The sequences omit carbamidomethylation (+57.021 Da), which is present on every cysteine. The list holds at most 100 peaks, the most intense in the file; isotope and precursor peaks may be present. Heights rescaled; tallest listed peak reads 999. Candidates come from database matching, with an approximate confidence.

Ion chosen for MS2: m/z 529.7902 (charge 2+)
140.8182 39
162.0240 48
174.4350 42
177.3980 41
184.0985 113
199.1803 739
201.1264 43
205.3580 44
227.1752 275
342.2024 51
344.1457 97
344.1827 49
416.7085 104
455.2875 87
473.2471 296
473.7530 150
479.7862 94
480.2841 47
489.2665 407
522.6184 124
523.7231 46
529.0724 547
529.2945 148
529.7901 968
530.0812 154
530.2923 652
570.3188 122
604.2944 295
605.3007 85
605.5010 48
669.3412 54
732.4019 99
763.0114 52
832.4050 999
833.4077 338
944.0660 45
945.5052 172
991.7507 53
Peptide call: LIK[Succinyl]DPTSGK (confidence 0.99)
Elemental formula: C46H79N11O17
Precursor mass error: +0.3 ppm
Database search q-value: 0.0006
Protein match: Glycerol-3-phosphate dehydrogenase, mitochondrial (GUT2, P32191)
Residues: 250-258
Organism: Saccharomyces cerevisiae
Order not shown by the fragments: P5-K9
Annotation:
832.4050  y7
529.7901  prec++
199.1803  a2
530.2923  prec++ isotope
489.2665  y5
833.4077  y7 isotope
473.2471  y8++
604.2944  y6
227.1752  b2
473.7530  y8++ isotope
570.3188  b4
416.7085  y7++
344.1457  internal K[Succinyl]D
455.2875  b3
605.3007  y6 isotope
342.2024  internal IK[Succinyl]

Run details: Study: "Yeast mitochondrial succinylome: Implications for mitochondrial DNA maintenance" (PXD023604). Sample species: Saccharomyces cerevisiae. The study maps lysine succinylation of proteins in purified mitochondria of Saccharomyces cerevisiae. Mitoplasts from wild type and an LSC1 deletion strain (succinyl-CoA ligase subunit) were analysed in biological triplicates, with anti-succinyllysine enrichment and a protein background aliquot. Sample details: material: mitochondria (mitoplasts); genotype: wild type; extract: anti-succinyllysine enrichment. The sample was digested using trypsin. Peptides were fragmented with HCD and the spectra were recorded on LTQ Orbitrap Elite.